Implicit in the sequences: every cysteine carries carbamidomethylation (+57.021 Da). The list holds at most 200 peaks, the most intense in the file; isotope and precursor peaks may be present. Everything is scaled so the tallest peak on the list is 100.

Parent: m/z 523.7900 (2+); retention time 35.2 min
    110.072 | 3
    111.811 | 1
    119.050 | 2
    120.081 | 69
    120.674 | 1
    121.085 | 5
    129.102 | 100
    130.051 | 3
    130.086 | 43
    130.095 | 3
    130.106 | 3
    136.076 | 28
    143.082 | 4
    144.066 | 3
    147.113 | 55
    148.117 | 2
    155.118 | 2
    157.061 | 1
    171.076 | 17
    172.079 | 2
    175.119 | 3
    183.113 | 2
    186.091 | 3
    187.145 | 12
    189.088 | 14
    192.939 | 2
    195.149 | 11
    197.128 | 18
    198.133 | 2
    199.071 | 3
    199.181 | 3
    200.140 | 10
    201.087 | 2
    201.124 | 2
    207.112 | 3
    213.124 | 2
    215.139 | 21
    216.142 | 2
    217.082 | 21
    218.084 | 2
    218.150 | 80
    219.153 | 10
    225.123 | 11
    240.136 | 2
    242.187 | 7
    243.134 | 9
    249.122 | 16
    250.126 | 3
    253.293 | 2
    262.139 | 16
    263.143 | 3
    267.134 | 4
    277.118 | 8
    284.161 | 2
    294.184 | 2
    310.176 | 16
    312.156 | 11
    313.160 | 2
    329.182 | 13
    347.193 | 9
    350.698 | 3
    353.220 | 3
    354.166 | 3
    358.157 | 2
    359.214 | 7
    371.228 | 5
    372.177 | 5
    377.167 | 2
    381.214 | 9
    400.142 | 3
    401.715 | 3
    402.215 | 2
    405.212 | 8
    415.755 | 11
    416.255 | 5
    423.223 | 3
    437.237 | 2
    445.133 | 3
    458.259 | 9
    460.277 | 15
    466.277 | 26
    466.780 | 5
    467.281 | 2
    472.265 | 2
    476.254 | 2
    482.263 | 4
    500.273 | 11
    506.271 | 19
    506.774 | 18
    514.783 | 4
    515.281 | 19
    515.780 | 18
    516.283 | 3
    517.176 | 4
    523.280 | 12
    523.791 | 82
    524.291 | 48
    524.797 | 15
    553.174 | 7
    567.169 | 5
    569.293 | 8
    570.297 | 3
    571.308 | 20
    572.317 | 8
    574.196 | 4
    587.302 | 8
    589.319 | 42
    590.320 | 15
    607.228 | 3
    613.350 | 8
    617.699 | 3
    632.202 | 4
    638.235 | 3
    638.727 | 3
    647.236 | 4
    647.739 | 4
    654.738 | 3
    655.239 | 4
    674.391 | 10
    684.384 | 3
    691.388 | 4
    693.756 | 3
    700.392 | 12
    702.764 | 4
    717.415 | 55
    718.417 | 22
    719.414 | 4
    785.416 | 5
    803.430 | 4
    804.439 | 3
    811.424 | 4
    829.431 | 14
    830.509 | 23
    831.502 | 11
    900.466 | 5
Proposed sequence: N[+0.9840]TLKELEAK [high]
Formula: C45H79N11O17 | Calculated mass: 1045.5655 Da | Precursor error: -0.1 ppm | Explained intensity: 69% | From protein: Geranylgeranyl pyrophosphate synthase (GGPS1, O95749) | Location: 262-270 | Observed mass: 1045.565 Da | Stretches of unproven order: none
What each peak is: 129.102 y1-H2O, 130.086 y1-NH3, 147.113 y1, 148.117 y1+i, 187.145 int(TL-CO), 189.088 a2, 197.128 int(TL-H2O), 198.133 int(TL-H2O)+i, 199.071 b2-H2O, 200.140 y2-H2O, 201.087 int(EA), 201.124 y2-NH3, 215.139 int(TL), 216.142 int(TL)+i, 217.082 b2, 218.084 b2+i, 218.150 y2, 219.153 y2+i, 225.123 int(EL-H2O), 242.187 int(LK), 243.134 int(EL), 312.156 b3-H2O, 313.160 b3-H2O+i, 329.182 y3-H2O, 347.193 y3, 350.698 b6(2+), 353.220 int(LKE-H2O), 354.166 int(ELE-H2O), 359.214 y6(2+), 371.228 int(LKE), 372.177 int(ELE), 415.755 y7(2+), 416.255 y7(2+)+i, 458.259 b4, 460.277 y4, 466.277 y8(2+), 466.780 y8(2+)+i, 467.281 y8(2+)+2i, 500.273 int(KELE), 514.783 precursor-H2O(2+), 515.281 precursor-NH3(2+), 515.780 precursor-NH3(2+)+i, 516.283 precursor-NH3(2+)+2i, 523.791 precursor(2+), 524.291 precursor(2+)+i, 524.797 precursor(2+)+2i, 569.293 b5-H2O, 570.297 b5-H2O+i, 571.308 y5-H2O, 572.317 y5-H2O+i, 587.302 b5, 589.319 y5, 590.320 y5+i, 700.392 b6, 717.415 y6, 718.417 y6+i, 719.414 y6+2i, 811.424 b7-H2O, 829.431 b7, 830.509 y7, 900.466 b8

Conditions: The sample comes from Homo sapiens. Protease used: trypsin. The technique used to fragment the peptides was HCD.